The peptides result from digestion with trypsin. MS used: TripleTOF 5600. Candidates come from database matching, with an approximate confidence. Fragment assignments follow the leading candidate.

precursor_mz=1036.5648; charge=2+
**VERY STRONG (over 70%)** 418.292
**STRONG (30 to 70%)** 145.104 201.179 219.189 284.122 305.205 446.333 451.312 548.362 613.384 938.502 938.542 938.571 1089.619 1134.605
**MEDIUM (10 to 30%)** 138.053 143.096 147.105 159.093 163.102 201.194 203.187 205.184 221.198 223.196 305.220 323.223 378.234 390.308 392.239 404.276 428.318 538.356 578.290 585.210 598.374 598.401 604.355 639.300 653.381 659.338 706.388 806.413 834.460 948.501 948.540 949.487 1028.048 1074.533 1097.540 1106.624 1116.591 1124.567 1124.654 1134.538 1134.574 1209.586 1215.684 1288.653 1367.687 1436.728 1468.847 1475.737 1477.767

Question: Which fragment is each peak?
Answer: 451.312 [y1 +K(itraq8)]; 598.374 [y2 +F]; 938.542 [y5 +PGW]; 1367.687 [y8 +ENW]; 418.292 [b1 +(itraq8)-I]; 834.460 [b4 +WTE]; 948.501 [b5 +N]; 1134.574 [b6 +W]; 1288.653 [b8 +PG]; 1028.048 [prec-NH3++]; 159.093 [imm W]

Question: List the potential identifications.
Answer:
* (itraq8)-IWTENWPGWFK(itraq8) 99%

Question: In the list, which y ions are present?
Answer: y1, y2, y5 and y8.

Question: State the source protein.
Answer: Beta-galactosidase (Ahy_B08g089198, A0A444XXM2), residues 244 to 254 (other genes whose proteins hold it: 1).

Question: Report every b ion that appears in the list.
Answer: b1, b4, b5, b6 and b8.